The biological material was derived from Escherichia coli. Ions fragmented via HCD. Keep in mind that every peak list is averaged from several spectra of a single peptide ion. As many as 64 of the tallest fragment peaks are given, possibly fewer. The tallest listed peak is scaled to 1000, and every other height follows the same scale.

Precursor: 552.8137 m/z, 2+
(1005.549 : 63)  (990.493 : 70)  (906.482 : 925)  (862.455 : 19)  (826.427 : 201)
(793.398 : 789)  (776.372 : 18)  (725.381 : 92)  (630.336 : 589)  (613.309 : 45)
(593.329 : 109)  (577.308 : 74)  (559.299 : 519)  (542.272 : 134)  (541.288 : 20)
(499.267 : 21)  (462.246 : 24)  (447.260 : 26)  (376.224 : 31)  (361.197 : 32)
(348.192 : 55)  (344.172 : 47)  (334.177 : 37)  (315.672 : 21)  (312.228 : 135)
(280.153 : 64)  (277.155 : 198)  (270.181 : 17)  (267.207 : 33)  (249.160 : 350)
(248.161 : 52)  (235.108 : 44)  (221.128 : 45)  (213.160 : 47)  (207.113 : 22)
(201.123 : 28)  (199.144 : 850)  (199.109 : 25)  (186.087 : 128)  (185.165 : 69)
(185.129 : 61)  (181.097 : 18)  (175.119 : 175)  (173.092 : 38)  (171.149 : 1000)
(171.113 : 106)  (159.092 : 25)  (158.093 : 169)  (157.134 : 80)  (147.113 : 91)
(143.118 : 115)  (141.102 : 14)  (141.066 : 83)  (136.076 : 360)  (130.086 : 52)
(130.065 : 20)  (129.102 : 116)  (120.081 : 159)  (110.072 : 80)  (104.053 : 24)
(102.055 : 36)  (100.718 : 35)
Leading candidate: VVLYAPTWR - near certain, 99%
Calculated mass: 1103.6128 Da
Share of listed intensity explained: 78%
Backbone bonds with an ion: 8 of 8
Residues whose order the peaks leave open: none
Identified fragments:
Imm-Y	136.076
y1-NH3	158.093
Imm-W	159.092
internal-PT-CO	171.113
a2	171.149
y1	175.119
internal-PT-H2O	181.097
internal-VL-CO	185.165
internal-PT	199.109
b2	199.144
internal-YA-CO	207.113
internal-VL	213.160
internal-YA	235.108
internal-LY-CO	249.160
internal-LY	277.155
y4²⁺	280.153
b3	312.228
y5²⁺	315.672
y2-NH3	344.172
internal-LYA	348.192
y2	361.197
internal-VLY	376.224
internal-VLYA	447.260
y3	462.246
y4-H2O	541.288
y4-NH3	542.272
y4	559.299
y5-NH3	613.309
y5	630.336
y6-NH3	776.372
y6	793.398
y7	906.482
y8	1005.549